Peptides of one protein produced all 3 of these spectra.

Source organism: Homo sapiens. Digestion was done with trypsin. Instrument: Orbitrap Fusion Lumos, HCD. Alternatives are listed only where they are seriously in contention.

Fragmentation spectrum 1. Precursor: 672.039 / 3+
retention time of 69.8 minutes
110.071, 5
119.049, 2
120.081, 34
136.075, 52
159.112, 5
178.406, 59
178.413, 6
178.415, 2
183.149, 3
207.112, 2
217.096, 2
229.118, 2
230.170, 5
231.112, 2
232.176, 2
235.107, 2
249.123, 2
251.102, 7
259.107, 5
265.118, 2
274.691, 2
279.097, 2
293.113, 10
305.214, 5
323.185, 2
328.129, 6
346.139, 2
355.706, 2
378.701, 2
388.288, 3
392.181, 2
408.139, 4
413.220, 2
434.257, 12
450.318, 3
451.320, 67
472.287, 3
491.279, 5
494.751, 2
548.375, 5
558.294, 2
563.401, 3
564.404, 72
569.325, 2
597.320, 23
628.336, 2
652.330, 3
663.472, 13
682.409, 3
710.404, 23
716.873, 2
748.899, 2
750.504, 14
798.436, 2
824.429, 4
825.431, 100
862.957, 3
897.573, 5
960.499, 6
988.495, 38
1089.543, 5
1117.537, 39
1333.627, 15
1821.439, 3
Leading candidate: [TMTpro]-EYIDYEFSVLK[TMTpro], probability 99%
Peak annotations: immonium F 120.081 | immonium Y 136.075 | int FS-CO 207.112 | int FS-H2O 217.096 | int ID 229.118 | int FS 235.107 | int DY-CO 251.102 | int YE-CO 265.118 | int DY 279.097 | int YE 293.113 | cleaved tag 305.214 | int YID 392.181 | int DYE 408.139 | b1 434.257 | y1 451.320 | y2 564.404 | a2 569.325 | b2 597.320 | y3 663.472 | a3 682.409 | b3 710.404 | y4 750.504 | b4 825.431 | y5 897.573 | a5 960.499 | b5 988.495 | a6 1089.543 | b6 1117.537 | b8-H2O 1333.627

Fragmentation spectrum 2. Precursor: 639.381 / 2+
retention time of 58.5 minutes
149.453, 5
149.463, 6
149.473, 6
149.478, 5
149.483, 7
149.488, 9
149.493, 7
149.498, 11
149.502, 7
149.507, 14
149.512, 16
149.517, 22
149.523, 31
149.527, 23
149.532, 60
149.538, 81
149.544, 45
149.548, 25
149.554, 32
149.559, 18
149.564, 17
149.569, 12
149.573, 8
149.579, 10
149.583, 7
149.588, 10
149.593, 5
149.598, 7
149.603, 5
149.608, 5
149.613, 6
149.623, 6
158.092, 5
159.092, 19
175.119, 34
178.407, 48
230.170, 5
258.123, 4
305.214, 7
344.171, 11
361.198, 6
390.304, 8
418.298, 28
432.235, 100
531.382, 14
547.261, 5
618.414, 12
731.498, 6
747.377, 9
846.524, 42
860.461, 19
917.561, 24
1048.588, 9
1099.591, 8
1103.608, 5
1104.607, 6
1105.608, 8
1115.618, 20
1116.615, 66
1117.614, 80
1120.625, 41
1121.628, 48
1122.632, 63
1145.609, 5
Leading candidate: [TMTpro]-IISLDAWR, probability 99%
Peak annotations: y1-NH3 158.092 | immonium W 159.092 | y1 175.119 | cleaved tag 305.214 | y2-NH3 344.171 | y2 361.198 | a1 390.304 | b1 418.298 | y3 432.235 | b2 531.382 | y4 547.261 | b3 618.414 | b4 731.498 | y6 747.377 | b5 846.524 | y7 860.461 | b6 917.561

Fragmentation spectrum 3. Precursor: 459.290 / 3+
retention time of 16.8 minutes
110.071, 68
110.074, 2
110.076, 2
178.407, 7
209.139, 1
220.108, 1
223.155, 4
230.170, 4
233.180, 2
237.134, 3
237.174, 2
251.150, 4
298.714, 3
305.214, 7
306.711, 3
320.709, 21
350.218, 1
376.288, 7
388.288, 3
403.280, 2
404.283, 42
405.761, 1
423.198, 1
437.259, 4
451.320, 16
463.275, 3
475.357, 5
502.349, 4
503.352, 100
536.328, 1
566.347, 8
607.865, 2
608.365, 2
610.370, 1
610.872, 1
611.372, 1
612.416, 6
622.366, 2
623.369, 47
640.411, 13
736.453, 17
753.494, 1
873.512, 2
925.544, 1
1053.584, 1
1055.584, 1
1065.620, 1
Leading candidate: [TMTpro]-VVHLGDK[TMTpro], probability 99%
Peak annotations: immonium H 110.071 | int VH-CO 209.139 | int HL-CO 223.155 | int VH 237.134 | int HL 251.150 | cleaved tag 305.214 | b3^2 320.709 | int VHL 350.218 | a1 376.288 | b1 404.283 | b5^2 405.761 | int HLGD 423.198 | y5^2 437.259 | y1 451.320 | b6^2 463.275 | a2 475.357 | b2 503.352 | y2 566.347 | a3 612.416 | y3 623.369 | b3 640.411 | y4 736.453 | b4 753.494 | y5 873.512 | b6 925.544

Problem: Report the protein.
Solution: 5'-3' exoribonuclease 1 (XRN1, Q8IZH2).